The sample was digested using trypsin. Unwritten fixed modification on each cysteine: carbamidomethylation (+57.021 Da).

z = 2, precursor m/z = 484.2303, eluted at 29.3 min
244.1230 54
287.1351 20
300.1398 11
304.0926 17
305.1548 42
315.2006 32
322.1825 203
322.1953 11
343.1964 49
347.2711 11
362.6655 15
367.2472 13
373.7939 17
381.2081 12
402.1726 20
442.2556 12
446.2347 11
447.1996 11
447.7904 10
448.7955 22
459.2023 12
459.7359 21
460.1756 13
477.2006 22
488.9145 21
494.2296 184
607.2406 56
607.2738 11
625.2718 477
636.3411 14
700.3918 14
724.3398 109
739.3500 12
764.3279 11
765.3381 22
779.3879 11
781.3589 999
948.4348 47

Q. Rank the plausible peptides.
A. SVGVMGDFR
Conf.: high

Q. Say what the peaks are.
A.
- b3, 244.1230
- int(MGD), 304.0926
- y2-NH3, 305.1548
- a4, 315.2006
- y2, 322.1825
- b4, 343.1964
- y4-NH3, 477.2006
- y4, 494.2296
- y5, 625.2718
- y6, 724.3398
- y7-NH3, 764.3279
- y7, 781.3589

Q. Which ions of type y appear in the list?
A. y2, y4, y5, y6 and y7.

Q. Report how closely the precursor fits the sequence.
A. Theoretical m/z = 484.2369, thus error = -13.7 ppm.